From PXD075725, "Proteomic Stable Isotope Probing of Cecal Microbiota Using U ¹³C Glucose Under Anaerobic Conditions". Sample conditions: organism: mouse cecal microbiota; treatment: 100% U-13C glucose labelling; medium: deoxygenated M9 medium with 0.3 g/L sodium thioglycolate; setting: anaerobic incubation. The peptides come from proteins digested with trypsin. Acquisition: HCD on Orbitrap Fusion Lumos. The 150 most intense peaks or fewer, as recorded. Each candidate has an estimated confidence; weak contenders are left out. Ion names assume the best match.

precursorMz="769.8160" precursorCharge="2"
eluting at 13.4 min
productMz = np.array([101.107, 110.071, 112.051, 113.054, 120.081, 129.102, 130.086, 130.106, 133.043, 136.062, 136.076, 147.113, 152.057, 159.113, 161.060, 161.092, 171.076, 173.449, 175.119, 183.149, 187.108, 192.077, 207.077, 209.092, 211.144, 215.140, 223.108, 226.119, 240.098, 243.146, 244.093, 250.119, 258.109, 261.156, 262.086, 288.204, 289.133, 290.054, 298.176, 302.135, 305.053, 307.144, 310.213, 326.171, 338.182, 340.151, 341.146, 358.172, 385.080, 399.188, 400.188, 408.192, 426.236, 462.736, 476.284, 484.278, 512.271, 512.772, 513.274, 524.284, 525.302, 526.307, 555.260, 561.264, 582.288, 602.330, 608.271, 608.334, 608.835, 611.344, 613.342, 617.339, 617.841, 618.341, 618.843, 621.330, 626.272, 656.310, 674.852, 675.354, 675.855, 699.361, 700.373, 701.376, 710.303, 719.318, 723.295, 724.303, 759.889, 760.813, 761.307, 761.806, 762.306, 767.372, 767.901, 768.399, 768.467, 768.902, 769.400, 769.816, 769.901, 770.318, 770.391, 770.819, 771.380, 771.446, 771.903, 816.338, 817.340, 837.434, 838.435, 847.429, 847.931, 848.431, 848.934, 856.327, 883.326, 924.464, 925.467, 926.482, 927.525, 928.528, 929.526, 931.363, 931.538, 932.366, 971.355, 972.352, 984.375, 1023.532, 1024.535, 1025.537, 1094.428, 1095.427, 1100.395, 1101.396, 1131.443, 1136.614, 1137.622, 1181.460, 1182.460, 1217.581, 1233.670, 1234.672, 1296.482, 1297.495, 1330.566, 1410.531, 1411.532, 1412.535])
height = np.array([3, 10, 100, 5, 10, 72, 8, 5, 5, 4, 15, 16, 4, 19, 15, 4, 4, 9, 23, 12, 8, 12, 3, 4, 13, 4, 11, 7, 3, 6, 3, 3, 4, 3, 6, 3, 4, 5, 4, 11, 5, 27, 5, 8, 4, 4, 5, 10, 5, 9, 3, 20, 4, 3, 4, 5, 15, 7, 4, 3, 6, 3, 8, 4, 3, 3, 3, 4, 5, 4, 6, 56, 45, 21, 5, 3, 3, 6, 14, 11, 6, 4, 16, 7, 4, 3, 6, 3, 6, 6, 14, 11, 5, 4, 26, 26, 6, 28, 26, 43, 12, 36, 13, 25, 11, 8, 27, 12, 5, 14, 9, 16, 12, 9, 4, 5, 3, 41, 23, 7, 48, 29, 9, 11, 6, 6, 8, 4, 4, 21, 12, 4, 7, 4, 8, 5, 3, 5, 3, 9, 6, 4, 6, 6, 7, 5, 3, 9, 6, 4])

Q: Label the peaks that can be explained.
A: 147.113 y1, 307.144 y2, 408.192 y3, 555.260 y4, 656.310 y5, 816.338 y6, 931.363 y7, 1094.428 y8, 1181.460 y9, 1296.482 y10, 1410.531 y11, 243.146 b2, 358.172 b3, 608.271 b5, 723.295 b6, 883.326 b7, 984.375 b8, 1131.443 b9, 129.102 y1-H2O, 130.086 y1-NH3, 289.133 y2-H2O, 226.119 b2-NH3, 341.146 b3-NH3, 101.107 a1, 760.813 precursor-H2O^2, 761.307 precursor-NH3^2, 769.816 precursor^2, 120.081 immonium F, 133.043 immonium C(cam), 136.076 immonium Y, 130.106 y1-H2O+i, 724.303 b6+i, 761.806 precursor-NH3^2+i, 762.306 precursor-NH3^2+2i, 770.318 precursor^2+i, 770.819 precursor^2+2i, 817.340 y6+i, 932.366 y7+i, 1095.427 y8+i, 1182.460 y9+i, 1297.495 y10+i, 1411.532 y11+i, 1412.535 y11+2i

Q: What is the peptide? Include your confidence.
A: KNDSYDC(+57.02)TFTC(+57.02)K
Confidence in the match: very high, 99%

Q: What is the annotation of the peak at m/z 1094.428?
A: The signal at m/z 1094.428 corresponds to y8, namely the last 8 residues (YDCTFTCK), charge 1+.

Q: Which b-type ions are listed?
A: b2, b3, b5, b6, b7, b8 and b9.

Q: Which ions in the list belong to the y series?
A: y1, y2, y3, y4, y5, y6, y7, y8, y9, y10 and y11.

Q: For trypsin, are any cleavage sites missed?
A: 1 skipped, after K1.